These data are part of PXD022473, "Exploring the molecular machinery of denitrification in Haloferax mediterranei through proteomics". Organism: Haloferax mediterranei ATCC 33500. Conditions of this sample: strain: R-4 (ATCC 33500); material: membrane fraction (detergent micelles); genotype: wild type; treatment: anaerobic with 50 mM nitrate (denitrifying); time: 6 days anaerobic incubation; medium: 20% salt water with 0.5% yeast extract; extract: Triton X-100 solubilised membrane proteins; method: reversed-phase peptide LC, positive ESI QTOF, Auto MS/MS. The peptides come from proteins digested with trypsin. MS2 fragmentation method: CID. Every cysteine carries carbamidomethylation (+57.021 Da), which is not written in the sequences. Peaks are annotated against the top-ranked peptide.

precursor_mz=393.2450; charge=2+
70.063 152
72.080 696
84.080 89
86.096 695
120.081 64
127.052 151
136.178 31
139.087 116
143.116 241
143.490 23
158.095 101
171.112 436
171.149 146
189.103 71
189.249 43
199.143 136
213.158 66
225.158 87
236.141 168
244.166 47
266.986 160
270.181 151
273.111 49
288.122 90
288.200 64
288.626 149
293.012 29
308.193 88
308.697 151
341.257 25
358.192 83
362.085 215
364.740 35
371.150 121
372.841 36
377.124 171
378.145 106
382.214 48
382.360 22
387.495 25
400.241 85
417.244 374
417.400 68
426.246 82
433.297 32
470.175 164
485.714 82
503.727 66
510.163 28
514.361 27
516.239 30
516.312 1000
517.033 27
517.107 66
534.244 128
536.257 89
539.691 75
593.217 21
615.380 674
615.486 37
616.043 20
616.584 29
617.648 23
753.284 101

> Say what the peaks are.
288.200 → y2 +LR
417.244 → y3 +E
516.312 → y4 +V
615.380 → y5 +V
308.193 → y5^2
364.740 → y6^2 +L
171.112 → b2 +GL
270.181 → b3 +V
158.095 → y1-NH3
143.116 → a2
171.149 → int. VV-CO
199.143 → int. VV
213.158 → int. LV
72.080 → immonium V
86.096 → immonium L/I

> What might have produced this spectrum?
GLVVELR (probable)

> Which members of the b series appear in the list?
b2 and b3.

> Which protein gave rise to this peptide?
Membrane protein (HFX_1269, I3R422), residues 207 to 213.

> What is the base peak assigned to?
The signal at m/z 516.312 is annotated y4: the last 4 residues (VELR), charge 1+.

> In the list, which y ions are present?
y2, y3, y4, y5 and y6.